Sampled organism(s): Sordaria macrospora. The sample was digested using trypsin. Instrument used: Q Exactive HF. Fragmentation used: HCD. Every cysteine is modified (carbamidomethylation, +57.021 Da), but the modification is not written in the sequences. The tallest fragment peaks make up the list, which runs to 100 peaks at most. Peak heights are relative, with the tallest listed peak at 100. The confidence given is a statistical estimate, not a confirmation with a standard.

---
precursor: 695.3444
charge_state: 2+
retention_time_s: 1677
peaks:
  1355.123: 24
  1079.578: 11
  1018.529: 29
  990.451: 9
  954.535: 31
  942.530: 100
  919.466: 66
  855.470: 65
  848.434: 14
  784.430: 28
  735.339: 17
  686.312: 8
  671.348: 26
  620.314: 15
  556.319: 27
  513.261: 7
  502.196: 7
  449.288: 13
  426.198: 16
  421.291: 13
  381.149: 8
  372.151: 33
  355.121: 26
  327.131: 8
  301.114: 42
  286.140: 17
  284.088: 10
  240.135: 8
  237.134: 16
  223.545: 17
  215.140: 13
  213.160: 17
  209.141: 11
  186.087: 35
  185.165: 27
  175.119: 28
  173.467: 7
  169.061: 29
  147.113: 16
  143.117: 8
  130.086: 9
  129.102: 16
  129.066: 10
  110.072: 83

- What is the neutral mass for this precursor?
  Using (m/z − 1.00728) × 2, the mass is 1388.674 Da.

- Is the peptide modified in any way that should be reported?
  Yes: oxidation on M10.

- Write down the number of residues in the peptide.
  Number of residues: 13.

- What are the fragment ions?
  169.061 b2-NH3, 175.119 y1, 186.087 b2, 284.088 b3-NH3, 286.140 internal-DAV, 301.114 b3, 355.121 b4-NH3, 372.151 b4, 556.319 y5-CH4SO, 620.314 y5, 671.348 y6-CH4SO, 735.339 y6, 784.430 y7-CH4SO, 848.434 y7, 855.470 y8-CH4SO, 919.466 y8, 954.535 y9-CH4SO, 1018.529 y9

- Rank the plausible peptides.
  #1 GQDAVALDAM(ox)NIR, 99%

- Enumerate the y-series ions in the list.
  y1, y5, y6, y7, y8 and y9.